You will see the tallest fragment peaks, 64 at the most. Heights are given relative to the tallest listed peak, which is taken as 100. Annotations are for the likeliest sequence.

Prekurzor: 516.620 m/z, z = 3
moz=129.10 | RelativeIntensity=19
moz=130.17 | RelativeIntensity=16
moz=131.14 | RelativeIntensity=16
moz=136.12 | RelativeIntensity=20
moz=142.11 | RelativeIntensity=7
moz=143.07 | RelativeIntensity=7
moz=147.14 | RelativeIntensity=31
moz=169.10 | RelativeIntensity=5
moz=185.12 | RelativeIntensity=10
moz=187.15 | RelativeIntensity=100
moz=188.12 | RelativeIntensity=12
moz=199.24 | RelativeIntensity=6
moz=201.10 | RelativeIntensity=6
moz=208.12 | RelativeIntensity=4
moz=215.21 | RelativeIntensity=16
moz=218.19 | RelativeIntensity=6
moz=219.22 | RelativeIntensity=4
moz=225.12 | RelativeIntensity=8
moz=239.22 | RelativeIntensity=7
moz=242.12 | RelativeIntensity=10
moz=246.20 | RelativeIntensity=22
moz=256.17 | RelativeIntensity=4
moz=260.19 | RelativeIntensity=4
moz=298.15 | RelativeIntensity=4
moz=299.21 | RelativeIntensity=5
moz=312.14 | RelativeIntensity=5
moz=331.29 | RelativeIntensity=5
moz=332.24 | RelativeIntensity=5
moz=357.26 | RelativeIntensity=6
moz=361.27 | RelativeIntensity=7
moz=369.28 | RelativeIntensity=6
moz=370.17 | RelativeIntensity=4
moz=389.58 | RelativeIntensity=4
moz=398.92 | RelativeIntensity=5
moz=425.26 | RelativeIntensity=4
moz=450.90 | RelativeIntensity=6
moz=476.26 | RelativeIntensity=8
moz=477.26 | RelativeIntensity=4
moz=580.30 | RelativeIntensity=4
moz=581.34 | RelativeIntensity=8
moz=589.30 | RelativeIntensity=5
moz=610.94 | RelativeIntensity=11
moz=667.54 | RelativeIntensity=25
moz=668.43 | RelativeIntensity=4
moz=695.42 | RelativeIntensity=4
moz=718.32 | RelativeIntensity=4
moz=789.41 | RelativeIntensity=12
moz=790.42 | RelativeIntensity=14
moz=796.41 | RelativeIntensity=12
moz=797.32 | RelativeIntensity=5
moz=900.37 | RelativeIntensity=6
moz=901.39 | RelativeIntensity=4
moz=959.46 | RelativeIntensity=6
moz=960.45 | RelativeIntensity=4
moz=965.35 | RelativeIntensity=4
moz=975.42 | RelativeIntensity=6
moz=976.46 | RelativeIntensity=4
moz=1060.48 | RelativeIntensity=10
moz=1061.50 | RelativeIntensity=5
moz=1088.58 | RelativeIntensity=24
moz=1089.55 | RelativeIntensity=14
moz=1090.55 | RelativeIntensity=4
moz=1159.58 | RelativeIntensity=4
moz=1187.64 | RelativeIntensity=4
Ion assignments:
- 147.14: y1
- 260.19: y2
- 1088.58: y9
- 1159.58: y10
- 580.30: y10^2
- 242.12: b2
- 718.32: b6
- 129.10: y1-H2O
- 357.26: y3-NH3
- 225.12: b2-NH3
- 361.27: a3
- 1089.55: y9 isotope
Call: QLM(ox)AEEKLSKNLK (confidence 0.98)
PTMs: oxidation on M3
Intensity explained: 22%
Cleavages seen: 6 of 12
Order taken from the database: Q1-L2, K7-N11

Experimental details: The sample derives from Mus musculus. Instrument for these spectra: Orbitrap Fusion Lumos. MS2 resolution: low (0.5 m/z tolerance).